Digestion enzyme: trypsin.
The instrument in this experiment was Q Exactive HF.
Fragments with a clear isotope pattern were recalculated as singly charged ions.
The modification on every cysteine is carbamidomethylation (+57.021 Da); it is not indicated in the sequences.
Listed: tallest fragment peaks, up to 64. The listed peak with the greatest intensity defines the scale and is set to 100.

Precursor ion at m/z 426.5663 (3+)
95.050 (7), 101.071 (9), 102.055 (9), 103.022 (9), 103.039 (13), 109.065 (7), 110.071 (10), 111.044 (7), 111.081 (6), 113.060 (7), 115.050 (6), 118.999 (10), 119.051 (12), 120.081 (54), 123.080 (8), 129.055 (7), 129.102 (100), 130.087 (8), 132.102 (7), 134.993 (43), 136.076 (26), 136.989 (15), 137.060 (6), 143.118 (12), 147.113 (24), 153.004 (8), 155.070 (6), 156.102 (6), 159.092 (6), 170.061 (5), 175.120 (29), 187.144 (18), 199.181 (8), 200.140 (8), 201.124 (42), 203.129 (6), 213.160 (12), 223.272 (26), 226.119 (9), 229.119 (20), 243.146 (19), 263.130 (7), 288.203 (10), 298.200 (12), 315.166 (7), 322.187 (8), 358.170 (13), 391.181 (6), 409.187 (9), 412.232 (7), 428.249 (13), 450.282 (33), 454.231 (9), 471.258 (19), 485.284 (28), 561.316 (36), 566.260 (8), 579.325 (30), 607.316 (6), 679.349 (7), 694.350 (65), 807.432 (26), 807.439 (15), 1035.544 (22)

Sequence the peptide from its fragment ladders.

Neutral precursor mass: 1276.677 Da, from m/z 426.5663 at charge 3+.

y series read C-terminus first; origin at water plus a proton (19.018):
y1 147.113: +128.095 = K
y3 450.282: +303.169 = a gap (could be F + R, in either order)
y4 579.325: +129.043 = E
y5 694.350: +115.025 = D
y6 807.439: +113.089 = L/I
y8 1035.544: +228.105 = a gap (could be D + L/I, or E + V, or M + P, or N + N, in either order)
What is left from the last y ion to MH+: 242.14 = a gap (could be E + L/I, or K + N, in either order)

In the b series, reading runs from the N-terminus and begins at a proton (1.007):
b ion 115.050: +114.043 = tentatively N, or G + G
b ion 243.146: +128.096 = K
b ion 358.170: +115.024 = D
b ion 471.258: +113.088 = L/I

These steps get as far as <114.043>KDLLDE<303.169>K, leaving the gaps open. I and L are not distinguished.

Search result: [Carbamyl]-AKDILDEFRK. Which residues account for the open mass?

114.043 = [Carbamyl]-A (calculated 114.043)
303.169 = FR (calculated 303.170)
The peptide's calculated mass is 1276.678 Da.

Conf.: 0.85
Identified fragments: 147.113 [y1] | 450.282 [y3] | 579.325 [y4] | 694.350 [y5] | 807.439 [y6] | 1035.544 [y8] | 115.050 [b1] | 243.146 [b2] | 358.170 [b3] | 471.258 [b4] | 129.102 [y1-H2O] | 130.087 [y1-NH3] | 561.316 [y4-H2O] | 226.119 [b2-NH3] | 454.231 [b4-NH3] | 102.055 [immonium E] | 120.081 [immonium F]